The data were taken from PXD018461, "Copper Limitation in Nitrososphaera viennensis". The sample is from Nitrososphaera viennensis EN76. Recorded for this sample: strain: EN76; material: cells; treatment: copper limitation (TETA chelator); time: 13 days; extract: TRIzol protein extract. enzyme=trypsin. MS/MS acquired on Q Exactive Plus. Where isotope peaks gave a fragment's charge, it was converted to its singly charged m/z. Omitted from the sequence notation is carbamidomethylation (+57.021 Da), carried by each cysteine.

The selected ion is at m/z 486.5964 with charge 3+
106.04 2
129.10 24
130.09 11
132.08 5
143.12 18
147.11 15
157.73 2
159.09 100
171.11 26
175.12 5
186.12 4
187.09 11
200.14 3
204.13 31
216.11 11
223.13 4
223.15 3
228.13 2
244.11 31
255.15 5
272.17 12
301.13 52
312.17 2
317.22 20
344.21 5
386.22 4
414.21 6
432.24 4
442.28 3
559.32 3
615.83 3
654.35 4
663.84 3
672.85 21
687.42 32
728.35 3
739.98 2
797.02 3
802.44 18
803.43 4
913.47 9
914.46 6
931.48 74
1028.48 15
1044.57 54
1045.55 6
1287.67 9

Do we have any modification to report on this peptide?
No.

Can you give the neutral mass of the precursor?
The value is 1456.767 Da, the product of (m/z − 1.00728) and 3.

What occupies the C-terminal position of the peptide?
It is lysine (K).

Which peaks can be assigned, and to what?
y1 +K = 147.11; y2 +G = 204.13; y3 +I = 317.22; y4 +D = 432.24; y6 +VR = 687.42; y6 2+ = 344.21; y7 +D = 802.44; y8 +E = 931.48; y9 +I = 1044.57; y10 2+ +W = 615.83; y11 +G = 1287.67; y12 2+ +G = 672.85; b2 +IG = 171.11; b3 +G = 228.13; b4 +W = 414.21; y1-H2O = 129.10; y1-NH3 = 130.09; y2-H2O = 186.12; y8-H2O = 913.47; y8-NH3 = 914.46; y12-H2O 2+ = 663.84; a2 = 143.12; a3 = 200.14; a4 = 386.22; int(GW-CO) = 216.11; int(GW) = 244.11; int(GGW) = 301.13; imm W = 159.09

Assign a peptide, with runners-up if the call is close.
IGGWIEDVRDIGK
Confidence: 0.99